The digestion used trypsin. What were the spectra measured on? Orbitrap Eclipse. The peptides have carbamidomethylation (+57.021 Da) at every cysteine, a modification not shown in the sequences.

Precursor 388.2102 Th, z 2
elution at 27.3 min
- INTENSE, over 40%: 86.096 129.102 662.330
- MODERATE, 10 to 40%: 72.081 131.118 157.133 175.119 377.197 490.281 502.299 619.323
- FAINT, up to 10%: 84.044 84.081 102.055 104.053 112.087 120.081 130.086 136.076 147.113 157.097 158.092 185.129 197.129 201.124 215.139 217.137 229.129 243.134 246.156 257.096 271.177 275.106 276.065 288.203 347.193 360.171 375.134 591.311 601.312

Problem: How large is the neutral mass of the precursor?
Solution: 774.406 Da [(m/z − 1.00728) × 2].

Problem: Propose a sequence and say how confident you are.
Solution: GVELMAR (prob. 99%)

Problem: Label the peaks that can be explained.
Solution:
86.096 → imm L/I
129.102 → a2
175.119 → y1
619.323 → y5
72.081 → imm V
490.281 → y4
377.197 → y3
102.055 → imm E
157.097 → b2
158.092 → y1-NH3
104.053 → imm M
246.156 → y2
84.044 → imm E-H2O
229.129 → y2-NH3
243.134 → int. EL
360.171 → y3-NH3
112.087 → imm R-NH3
215.139 → int. EL-CO

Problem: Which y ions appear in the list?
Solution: y1, y2, y3, y4 and y5.